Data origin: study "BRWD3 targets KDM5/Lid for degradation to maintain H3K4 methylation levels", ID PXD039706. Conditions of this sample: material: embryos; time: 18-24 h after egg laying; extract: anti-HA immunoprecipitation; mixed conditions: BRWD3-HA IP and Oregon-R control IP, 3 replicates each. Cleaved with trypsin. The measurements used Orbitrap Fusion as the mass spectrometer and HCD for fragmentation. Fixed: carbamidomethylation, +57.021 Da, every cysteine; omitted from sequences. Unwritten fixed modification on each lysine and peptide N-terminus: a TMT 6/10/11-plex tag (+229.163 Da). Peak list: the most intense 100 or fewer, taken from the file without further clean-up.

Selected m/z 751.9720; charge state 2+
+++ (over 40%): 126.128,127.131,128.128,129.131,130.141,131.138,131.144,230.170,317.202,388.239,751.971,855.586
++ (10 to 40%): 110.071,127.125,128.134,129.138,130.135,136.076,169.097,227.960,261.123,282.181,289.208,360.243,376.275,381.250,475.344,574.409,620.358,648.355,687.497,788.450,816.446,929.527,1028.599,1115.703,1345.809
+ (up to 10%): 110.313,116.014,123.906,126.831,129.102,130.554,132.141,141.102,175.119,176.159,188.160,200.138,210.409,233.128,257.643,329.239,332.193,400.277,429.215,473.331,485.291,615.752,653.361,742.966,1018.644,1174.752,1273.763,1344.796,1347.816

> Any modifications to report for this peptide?
No, none.

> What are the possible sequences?
SAPYPALVVK
Probability correct: 0.99

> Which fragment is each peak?
126.128 (tag reporter), 127.125 (tag reporter), 127.131 (tag reporter), 128.128 (tag reporter), 128.134 (tag reporter), 129.131 (tag reporter), 129.138 (tag reporter), 130.135 (tag reporter), 130.141 (tag reporter), 131.138 (tag reporter), 131.144 (tag reporter), 132.141 (tag reporter isotope), 136.076 (Y immonium), 141.102 (int. AP-CO), 169.097 (int. AP), 230.170 (whole tag), 233.128 (int. PY-CO), 261.123 (int. PY), 282.181 (int. PAL), 289.208 (a1), 317.202 (b1), 360.243 (a2), 376.275 (y1), 381.250 (int. PALV), 388.239 (b2), 429.215 (int. APYP), 475.344 (y2), 485.291 (b3), 574.409 (y3), 620.358 (a4), 648.355 (b4), 687.497 (y4), 742.966 (precursor-H2O++), 751.971 (precursor++), 788.450 (a6), 816.446 (b6), 855.586 (y6), 929.527 (b7), 1018.644 (y7), 1028.599 (b8), 1115.703 (y8)

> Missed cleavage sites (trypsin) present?
No missed sites.

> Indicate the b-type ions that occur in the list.
b1, b2, b3, b4, b6, b7 and b8.

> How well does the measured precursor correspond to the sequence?
Since the calculated m/z is 751.9710, the error works out to +1.4 ppm.